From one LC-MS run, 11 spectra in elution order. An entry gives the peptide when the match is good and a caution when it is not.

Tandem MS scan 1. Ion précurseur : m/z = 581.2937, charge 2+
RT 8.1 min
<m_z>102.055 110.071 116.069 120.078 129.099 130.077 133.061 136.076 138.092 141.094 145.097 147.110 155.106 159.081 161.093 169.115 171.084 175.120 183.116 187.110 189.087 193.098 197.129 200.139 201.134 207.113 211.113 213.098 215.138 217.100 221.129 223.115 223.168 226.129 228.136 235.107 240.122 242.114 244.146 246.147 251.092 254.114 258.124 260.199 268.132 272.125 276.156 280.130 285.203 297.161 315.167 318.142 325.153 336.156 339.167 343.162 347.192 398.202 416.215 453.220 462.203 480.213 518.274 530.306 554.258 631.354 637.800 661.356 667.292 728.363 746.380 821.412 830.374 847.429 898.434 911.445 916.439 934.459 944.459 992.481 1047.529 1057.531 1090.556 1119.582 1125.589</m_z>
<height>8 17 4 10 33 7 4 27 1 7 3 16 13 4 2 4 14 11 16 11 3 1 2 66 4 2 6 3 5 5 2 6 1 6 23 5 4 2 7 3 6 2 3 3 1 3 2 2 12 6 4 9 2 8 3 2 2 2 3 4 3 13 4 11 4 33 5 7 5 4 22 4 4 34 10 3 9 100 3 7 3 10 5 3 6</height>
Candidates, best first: {"NLSTDTGANLR": "confident, 99%"}
Assigned peaks:
161.093 ST-CO internal
175.120 y1
189.087 ST internal
200.139 a2
228.136 b2
315.167 b3
398.202 b4-H2O
416.215 b4
530.306 y5
631.354 y6
728.363 y7-H2O
746.380 y7
847.429 y8
934.459 y9

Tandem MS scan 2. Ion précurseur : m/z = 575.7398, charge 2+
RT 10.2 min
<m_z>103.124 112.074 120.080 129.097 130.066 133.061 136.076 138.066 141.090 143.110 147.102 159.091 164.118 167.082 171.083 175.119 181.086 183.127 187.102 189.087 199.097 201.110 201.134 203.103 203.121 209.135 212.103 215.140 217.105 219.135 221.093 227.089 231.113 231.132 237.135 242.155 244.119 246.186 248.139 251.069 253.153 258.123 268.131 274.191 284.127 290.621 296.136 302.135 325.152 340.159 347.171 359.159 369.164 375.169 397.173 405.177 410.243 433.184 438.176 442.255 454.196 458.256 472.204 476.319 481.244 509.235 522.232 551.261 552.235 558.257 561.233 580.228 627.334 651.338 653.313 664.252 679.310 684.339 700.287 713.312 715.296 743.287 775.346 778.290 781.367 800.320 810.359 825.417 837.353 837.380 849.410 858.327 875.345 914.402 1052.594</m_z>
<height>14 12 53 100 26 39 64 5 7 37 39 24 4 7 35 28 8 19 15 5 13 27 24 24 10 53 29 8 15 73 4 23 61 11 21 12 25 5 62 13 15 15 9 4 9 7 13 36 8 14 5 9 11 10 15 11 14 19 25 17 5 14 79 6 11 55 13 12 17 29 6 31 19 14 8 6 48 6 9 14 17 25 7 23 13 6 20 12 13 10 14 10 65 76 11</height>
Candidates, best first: {"QFPNQCHYGG": "probable, 85%"}
Assigned peaks:
120.080 immonium F
133.061 y2
136.076 immonium Y
248.139 a2
258.123 b2-H2O
433.184 y4
438.176 y8²⁺
664.252 y6
700.287 b6-H2O
778.290 y7
837.353 b7-H2O
858.327 y8-NH3
875.345 y8

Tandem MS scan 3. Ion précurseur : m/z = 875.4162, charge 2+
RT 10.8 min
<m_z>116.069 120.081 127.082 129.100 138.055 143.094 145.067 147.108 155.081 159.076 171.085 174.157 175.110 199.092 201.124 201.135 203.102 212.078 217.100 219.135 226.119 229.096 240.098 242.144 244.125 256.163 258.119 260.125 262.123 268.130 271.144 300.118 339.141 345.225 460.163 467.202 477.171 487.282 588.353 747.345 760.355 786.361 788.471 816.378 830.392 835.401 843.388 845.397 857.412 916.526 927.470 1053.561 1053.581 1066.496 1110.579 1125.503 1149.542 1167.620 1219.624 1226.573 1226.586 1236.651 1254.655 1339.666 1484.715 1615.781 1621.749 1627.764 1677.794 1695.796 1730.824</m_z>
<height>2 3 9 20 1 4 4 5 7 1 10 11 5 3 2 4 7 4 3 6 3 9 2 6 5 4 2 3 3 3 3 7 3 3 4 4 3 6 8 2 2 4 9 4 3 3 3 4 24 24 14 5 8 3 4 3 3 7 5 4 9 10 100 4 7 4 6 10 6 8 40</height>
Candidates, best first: {"NNYCSGGHGASIGSVGLR as its M+1 isotope": "likely, 80%"}
Assigned peaks:
229.096 b2
339.141 SGGH internal
345.225 y3
588.353 y6
788.471 y8
916.526 y10
1053.581 y11
1167.620 y13
1236.651 y14-H2O
1254.655 y14
1339.666 y15-H2O

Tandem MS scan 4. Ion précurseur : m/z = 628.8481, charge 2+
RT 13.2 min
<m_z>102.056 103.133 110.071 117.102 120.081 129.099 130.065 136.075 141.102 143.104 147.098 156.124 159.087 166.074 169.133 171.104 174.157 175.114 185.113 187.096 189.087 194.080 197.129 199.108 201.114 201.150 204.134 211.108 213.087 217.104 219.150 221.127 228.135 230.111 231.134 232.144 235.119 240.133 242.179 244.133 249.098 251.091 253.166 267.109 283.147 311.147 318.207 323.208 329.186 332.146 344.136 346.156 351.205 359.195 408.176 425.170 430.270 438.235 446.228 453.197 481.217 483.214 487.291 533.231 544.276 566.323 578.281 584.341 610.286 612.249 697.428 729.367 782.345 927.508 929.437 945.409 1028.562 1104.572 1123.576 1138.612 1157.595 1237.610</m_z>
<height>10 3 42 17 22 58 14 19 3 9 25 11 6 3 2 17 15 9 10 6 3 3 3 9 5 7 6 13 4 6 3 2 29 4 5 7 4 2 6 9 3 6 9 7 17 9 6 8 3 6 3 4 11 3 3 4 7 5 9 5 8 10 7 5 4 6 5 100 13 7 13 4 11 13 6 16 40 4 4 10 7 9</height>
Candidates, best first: {"VQTTEIPGPVSK as its M+1 isotope": "confident, 99%"}
Assigned peaks:
102.056 immonium E
211.108 b2-NH3
228.135 b2
329.186 b3
332.146 TTE internal
351.205 PGPV internal
430.270 y4
438.235 PGPVS internal
487.291 y5
566.323 y6-H2O
584.341 y6
697.428 y7
927.508 y9
1028.562 y10
1138.612 y11-H2O

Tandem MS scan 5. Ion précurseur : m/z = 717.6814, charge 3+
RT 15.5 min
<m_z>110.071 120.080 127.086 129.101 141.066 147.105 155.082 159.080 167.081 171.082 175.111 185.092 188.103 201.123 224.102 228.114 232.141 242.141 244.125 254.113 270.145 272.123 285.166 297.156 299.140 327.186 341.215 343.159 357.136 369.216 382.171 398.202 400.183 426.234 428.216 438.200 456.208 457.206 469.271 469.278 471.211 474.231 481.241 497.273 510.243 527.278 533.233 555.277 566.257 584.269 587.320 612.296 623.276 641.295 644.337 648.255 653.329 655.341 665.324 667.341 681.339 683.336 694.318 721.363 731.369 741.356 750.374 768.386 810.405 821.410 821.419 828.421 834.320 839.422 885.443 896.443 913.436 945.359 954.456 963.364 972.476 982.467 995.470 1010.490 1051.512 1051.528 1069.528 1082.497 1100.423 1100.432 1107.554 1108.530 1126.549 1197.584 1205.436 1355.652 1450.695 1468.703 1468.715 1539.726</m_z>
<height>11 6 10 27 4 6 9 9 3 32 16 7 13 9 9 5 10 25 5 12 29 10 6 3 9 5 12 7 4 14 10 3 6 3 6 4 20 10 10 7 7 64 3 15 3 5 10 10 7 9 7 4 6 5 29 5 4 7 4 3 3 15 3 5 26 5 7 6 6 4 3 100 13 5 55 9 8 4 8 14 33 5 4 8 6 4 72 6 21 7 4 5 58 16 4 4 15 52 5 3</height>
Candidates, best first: {"GEP(ox)GVVGAP(ox)GTAGPSGPSGLP(ox)GER": "likely, 70%"}
Assigned peaks:
127.086 GP-CO internal
155.082 GP internal
185.092 AP(ox) internal
270.145 P(ox)GV internal
272.123 a3
343.159 AP(ox)GT internal
369.216 P(ox)GVV internal
400.183 P(ox)GTAG internal
426.234 P(ox)GVVG internal
428.216 a5
438.200 b5-H2O
456.208 b5
457.206 y4-NH3
474.231 y4
497.273 P(ox)GVVGA internal
555.277 b6
587.320 y5
612.296 b7
644.337 y6
655.341 a8
665.324 b8-H2O
683.336 b8
731.369 y7
810.405 y8-H2O
828.421 y8
885.443 y9
954.456 b11
972.476 y10
1051.512 y11-H2O
1069.528 y11
1108.530 y12-H2O
1126.549 y12
1197.584 y13
1355.652 y15
1450.695 y16-H2O
1468.703 y16
1539.726 y17

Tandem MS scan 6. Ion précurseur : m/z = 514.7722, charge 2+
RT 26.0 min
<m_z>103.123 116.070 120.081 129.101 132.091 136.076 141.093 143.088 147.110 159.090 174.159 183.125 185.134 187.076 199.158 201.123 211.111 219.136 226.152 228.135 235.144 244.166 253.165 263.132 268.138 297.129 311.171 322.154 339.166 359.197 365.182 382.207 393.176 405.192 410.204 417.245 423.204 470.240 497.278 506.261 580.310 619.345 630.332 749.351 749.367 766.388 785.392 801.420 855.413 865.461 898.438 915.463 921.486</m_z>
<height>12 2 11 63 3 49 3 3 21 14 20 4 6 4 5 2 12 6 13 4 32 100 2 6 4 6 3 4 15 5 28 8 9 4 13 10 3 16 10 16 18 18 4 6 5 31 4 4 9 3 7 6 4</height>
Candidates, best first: {"LNQ(-nh3)ALFDPK": "possible, 40%", "LN(-nh3)QALFDPK": "unlikely, 30%"}
Assigned peaks, assuming the first:
120.081 immonium F
129.101 y1-H2O
147.110 y1
211.111 b2-NH3
228.135 b2
244.166 y2
311.171 a3
339.166 b3
359.197 y3
382.207 a4
393.176 b4-NH3
410.204 b4
506.261 y4
619.345 y5
785.392 b7
801.420 y7
898.438 y8-NH3
915.463 y8

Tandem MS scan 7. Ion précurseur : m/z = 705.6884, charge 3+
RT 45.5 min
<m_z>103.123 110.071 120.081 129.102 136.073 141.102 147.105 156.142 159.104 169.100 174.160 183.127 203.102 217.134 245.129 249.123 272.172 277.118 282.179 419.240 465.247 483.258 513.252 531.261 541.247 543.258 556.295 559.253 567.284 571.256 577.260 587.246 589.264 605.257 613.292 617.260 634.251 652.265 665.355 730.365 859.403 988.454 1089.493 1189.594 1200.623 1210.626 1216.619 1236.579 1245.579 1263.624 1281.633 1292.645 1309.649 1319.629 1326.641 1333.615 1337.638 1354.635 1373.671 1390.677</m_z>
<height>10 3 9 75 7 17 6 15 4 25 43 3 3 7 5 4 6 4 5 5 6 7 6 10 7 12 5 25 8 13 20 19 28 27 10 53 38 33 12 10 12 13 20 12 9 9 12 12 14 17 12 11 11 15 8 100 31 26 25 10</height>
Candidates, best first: {"PALGGSISVPFTEESSHFPR": "confident, 99%"}
Assigned peaks:
110.071 immonium H
120.081 immonium F
141.102 a2
169.100 b2
272.172 y2
282.179 b3
419.240 y3
465.247 b6-H2O
483.258 b6
556.295 y4
665.355 b8-H2O
730.365 y6
859.403 y7
988.454 y8
1089.493 y9
1236.579 y10
1333.615 y11

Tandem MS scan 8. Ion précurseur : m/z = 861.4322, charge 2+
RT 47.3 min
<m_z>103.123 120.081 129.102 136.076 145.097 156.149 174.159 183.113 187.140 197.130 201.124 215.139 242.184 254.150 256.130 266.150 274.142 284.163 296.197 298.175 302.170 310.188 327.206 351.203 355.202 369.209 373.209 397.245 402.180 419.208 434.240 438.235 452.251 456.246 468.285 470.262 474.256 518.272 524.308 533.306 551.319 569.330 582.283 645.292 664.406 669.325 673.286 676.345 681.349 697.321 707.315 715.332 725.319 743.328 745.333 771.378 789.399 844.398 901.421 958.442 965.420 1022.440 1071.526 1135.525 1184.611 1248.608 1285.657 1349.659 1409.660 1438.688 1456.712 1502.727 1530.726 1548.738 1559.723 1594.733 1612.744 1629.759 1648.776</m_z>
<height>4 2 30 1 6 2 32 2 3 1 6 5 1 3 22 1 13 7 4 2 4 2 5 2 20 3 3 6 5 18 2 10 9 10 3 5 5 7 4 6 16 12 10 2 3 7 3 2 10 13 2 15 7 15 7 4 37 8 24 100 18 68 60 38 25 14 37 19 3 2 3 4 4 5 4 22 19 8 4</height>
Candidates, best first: {"TATVTLLGGYYYPM(ox)R": "likely, 75%", "TATVTLLGGYYYP(ox)MR": "unlikely, 20%"}
Assigned peaks, assuming the first:
136.076 immonium Y
145.097 a2
256.130 b3-H2O
274.142 b3
302.170 TVT internal
355.202 b4-H2O
373.209 b4
402.180 y3-NH3
419.208 y3
456.246 b5-H2O
474.256 b5
518.272 y4-CH4SO
569.330 b6-H2O
745.333 y5
844.398 y6-CH4SO
901.421 y7-CH4SO
958.442 y8-CH4SO
965.420 y7
1022.440 y8
1071.526 y9-CH4SO
1135.525 y9
1184.611 y10-CH4SO
1248.608 y10
1285.657 b12-H2O
1349.659 y11

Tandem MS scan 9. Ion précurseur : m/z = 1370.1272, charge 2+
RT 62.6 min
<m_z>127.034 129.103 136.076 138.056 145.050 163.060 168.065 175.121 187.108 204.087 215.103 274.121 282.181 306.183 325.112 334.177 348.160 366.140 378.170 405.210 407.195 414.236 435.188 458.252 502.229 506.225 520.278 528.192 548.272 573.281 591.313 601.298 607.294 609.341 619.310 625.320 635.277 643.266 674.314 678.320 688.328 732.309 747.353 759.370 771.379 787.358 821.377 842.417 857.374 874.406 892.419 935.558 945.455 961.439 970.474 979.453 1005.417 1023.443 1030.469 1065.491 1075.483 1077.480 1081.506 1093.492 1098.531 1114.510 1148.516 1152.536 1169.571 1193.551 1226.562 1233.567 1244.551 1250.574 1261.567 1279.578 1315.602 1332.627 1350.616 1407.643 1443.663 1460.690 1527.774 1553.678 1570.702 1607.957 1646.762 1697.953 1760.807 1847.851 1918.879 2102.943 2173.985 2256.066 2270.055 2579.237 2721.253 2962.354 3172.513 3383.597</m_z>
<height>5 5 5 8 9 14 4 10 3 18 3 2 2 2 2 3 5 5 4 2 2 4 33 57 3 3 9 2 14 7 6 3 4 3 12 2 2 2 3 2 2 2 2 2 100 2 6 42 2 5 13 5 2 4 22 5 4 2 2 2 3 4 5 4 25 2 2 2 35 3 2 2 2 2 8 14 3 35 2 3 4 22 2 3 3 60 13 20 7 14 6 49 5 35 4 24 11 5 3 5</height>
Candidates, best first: {"DVYGIAW(ox)ASNWQYAQQAPTDPWR": "probable, 90%"}
Assigned peaks:
136.076 immonium Y
175.121 y1
187.108 a2
215.103 b2
274.121 AW(ox) internal
334.177 YGI internal
378.170 b3
407.195 a4
435.188 b4
458.252 y3
520.278 a5
548.272 b5
573.281 y4
591.313 a6
601.298 b6-H2O
619.310 b6
771.379 y6
821.377 b7
842.417 y7
874.406 b8-H2O
892.419 b8
961.439 b9-H2O
970.474 y8
979.453 b9
1075.483 b10-H2O
1081.506 y9-NH3
1093.492 b10
1098.531 y9
1152.536 y10-NH3
1169.571 y10
1261.567 b11-H2O
1279.578 b11
1315.602 y11-NH3
1332.627 y11
1407.643 b12
1443.663 y12-NH3
1460.690 y12
1553.678 b13-NH3
1570.702 b13
1646.762 y13
1760.807 y14
1847.851 y15
1918.879 y16
2102.943 y17-H2O
2173.985 y18-H2O

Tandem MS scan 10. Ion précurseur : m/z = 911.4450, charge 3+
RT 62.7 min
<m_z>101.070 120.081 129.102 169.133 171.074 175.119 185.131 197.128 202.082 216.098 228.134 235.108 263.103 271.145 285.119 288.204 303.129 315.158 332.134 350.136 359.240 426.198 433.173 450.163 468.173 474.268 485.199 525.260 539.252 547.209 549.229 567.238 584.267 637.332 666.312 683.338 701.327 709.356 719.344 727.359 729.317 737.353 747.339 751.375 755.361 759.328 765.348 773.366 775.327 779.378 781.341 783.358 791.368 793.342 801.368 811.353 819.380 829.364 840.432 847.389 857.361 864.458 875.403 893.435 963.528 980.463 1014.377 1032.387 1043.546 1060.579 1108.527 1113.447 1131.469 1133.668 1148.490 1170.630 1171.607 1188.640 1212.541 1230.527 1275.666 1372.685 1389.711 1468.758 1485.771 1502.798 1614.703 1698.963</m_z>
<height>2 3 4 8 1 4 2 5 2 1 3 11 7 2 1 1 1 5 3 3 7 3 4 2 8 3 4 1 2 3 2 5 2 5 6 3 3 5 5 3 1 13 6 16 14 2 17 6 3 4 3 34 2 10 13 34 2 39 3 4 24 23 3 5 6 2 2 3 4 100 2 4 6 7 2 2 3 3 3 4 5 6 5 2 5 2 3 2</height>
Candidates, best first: {"DFSTNPN(-nh3)SADVVLNSQPVLNYDALR": "possible, 60%", "DFSTN(-nh3)PNSADVVLNSQPVLNYDALR": "unlikely, 10%"}
Assigned peaks, assuming the first:
101.070 immonium Q
120.081 immonium F
169.133 PV-CO internal
175.119 y1
197.128 PV internal
202.082 NS internal
216.098 TN internal
228.134 LN internal
235.108 a2
263.103 b2
285.119 STN-H2O internal
288.204 y2
303.129 STN internal
350.136 b3
359.240 y3
433.173 b4-H2O
468.173 PN(-nh3)SAD internal
474.268 y4
567.238 PN(-nh3)SADV internal
637.332 y5
751.375 y6
864.458 y7
963.528 y8
1014.377 b10-H2O
1032.387 b10
1043.546 y9-NH3
1060.579 y9
1113.447 b11-H2O
1131.469 b11
1170.630 y10-H2O
1171.607 y10-NH3
1188.640 y10
1230.527 b12
1275.666 y11
1372.685 y12-NH3
1389.711 y12
1485.771 y13-NH3
1502.798 y13

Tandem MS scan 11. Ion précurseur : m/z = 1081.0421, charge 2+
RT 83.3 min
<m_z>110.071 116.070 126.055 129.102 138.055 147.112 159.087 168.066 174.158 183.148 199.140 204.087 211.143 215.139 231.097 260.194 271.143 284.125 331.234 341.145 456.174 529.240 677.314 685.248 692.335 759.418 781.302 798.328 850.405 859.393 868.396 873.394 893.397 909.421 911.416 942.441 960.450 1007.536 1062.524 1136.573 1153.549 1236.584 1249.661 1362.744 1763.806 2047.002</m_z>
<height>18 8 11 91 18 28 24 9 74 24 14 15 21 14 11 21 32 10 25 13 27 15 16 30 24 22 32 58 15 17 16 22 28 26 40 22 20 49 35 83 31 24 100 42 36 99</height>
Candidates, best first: {"LPENDNDIIETFADLEALK as its M+1 isotope": "confident, 99%"}
Assigned peaks:
129.102 y1-H2O
147.112 y1
183.148 a2
211.143 b2
231.097 ET internal
260.194 y2
331.234 y3
341.145 PEN internal
456.174 PEND internal
759.418 y7
781.302 b7-NH3
798.328 b7
893.397 b8-H2O
911.416 b8
1007.536 y9
1136.573 y10
1153.549 b10
1236.584 b11-H2O
1249.661 y11
1362.744 y12
2047.002 y18

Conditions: Enzymatic digestion was performed using trypsin.